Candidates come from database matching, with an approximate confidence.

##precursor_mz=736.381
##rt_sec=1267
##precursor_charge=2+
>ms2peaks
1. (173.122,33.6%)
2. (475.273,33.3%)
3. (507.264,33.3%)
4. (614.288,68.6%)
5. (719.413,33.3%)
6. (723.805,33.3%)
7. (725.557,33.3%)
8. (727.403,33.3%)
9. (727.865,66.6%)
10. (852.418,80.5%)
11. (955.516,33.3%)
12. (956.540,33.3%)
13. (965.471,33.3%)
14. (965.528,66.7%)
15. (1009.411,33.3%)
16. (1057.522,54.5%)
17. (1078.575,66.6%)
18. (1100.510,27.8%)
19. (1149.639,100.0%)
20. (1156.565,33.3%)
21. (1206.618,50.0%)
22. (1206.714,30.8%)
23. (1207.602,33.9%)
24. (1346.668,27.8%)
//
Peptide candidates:
  GAHGAIIVYDVSNR (99%)
Mods: none
Elemental formula: C64H102N20O20
Share of listed intensity explained: 56%
Bonds covered: 7 of 13
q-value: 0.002
From protein: Ras family protein (T265_13575, A0A074ZYT4)
Location: 93-106
Taxon: Opisthorchis viverrini
Neutral mass: 1470.747 Da
Fragment assignments: 1149.64: y10, 852.42: y7, 965.53: y8, 727.87: precursor-NH3 2+, 1078.58: y9, 1206.62: y11, 1207.60: y11 isotope, 475.27: y4, 507.26: b6, 719.41: b8, 727.40: precursor-H2O 2+

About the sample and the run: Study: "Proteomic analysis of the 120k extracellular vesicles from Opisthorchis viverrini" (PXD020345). Source species: Opisthorchis viverrini. Vesicles from adult fluke culture medium purified by ultracentrifugation and an iodixanol gradient; trypsin shaving, sonication cargo release, Triton/SDS membrane solubilisation; in-gel digestion (5 slices); Eksigent nanoLC C18, TripleTOF 6600, positive mode, information-dependent acquisition. The sample: material: 120k extracellular vesicles from adult worm excretory/secretory products; medium: RPMI 1640 with 1% glucose; extract: intravesicular cargo proteins (sonication release); fraction: gel slice 5. Protein digestion was performed with trypsin. Instrument: TripleTOF 6600.